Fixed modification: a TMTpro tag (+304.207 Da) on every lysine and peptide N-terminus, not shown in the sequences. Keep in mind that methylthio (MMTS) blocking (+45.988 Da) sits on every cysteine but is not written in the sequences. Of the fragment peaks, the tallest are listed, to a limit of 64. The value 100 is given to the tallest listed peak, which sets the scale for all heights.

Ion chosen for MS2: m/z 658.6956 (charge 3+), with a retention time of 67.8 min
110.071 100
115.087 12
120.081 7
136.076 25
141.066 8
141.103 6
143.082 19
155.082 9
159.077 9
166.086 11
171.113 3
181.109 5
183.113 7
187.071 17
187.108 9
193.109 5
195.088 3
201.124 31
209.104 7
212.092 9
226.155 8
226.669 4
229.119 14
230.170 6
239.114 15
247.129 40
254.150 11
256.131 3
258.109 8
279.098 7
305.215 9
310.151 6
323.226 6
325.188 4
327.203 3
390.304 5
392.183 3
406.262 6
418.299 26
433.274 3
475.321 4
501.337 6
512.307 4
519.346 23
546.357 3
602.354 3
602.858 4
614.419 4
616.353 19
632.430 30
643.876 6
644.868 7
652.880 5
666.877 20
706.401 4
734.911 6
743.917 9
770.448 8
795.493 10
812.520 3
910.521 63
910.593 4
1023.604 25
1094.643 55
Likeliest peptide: LTLYDIAHTPGVAADL - secure
Mods: only the fixed ones
Mass error: -7.3 ppm
Share of listed intensity explained: 77%
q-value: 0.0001
Protein match: Malate dehydrogenase, mitochondrial (MDH2, P40926)
Residues: 53-68
Observed mass: 1973.065 Da
Fragment assignments:
247.13,y2
418.30,b1
519.35,b2
632.43,b3
795.49,b4
910.52,b5
1023.60,b6
1094.64,b7
616.35,b8²⁺
666.88,b9²⁺
743.92,b11²⁺
229.12,y2-H2O
501.34,b2-H2O
614.42,b3-H2O
706.40,b10-H2O²⁺
734.91,b11-H2O²⁺
390.30,a1
115.09,int(AA-CO)
143.08,int(AA)
155.08,int(PG)
159.08,int(AD-CO)
171.11,int(VA)
181.11,int(AH-CO)
187.07,int(AD)
209.10,int(AH)
239.11,int(HT)
254.15,int(PGV)
256.13,int(TPG)
258.11,int(AAD)
279.10,int(YD)
310.15,int(AHT)
325.19,int(PGVA)
392.18,int(LYD)
110.07,Imm-H
136.08,Imm-Y
305.22,cleaved tag

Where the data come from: The biological source of the sample is Homo sapiens. The sample: strain: LNCaP; material: nuclear lysate. Protein digestion was performed with trypsin. Peptides were fragmented with HCD and the spectra were recorded on Orbitrap Exploris 480.